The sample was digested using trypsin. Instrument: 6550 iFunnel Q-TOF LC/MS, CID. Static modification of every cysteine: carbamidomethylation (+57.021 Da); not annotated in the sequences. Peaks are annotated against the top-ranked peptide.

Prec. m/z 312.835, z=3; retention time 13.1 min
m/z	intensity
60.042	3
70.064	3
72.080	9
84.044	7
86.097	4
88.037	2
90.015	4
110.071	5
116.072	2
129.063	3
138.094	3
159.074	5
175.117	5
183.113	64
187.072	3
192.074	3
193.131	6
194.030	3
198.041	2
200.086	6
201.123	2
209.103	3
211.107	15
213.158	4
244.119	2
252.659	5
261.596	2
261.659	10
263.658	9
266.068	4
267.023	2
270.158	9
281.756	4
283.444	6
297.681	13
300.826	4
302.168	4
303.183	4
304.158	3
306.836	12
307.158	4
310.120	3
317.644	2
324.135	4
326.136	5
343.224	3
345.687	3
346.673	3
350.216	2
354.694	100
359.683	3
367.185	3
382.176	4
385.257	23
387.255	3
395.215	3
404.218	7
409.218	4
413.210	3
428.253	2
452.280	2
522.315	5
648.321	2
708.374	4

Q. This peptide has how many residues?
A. 8 residues.

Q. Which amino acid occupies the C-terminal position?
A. R, arginine.

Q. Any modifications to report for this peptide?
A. No, there is none to report.

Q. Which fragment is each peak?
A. immonium P at 70.064 | immonium V at 72.080 | immonium E-H2O at 84.044 | immonium L/I at 86.097 | immonium H at 110.071 | internal-DA-CO at 159.074 | y1 at 175.117 | internal-DA at 187.072 | y3(2+) at 193.131 | a2 at 201.123 | internal-AH at 209.103 | b2-H2O at 211.107 | y4(2+) at 261.659 | precursor-H2O(3+) at 306.836 | precursor-NH3(3+) at 307.158 | b3-H2O at 326.136 | y6-H2O(2+) at 345.687 | y6(2+) at 354.694 | y3 at 385.257 | y7-H2O(2+) at 395.215 | y4 at 522.315 | y6 at 708.374

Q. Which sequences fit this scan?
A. {"EVDAHPIR": 0.95}

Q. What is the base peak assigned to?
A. m/z 354.694 is due to y6(2+), that is, the last 6 residues (DAHPIR), charge 2+.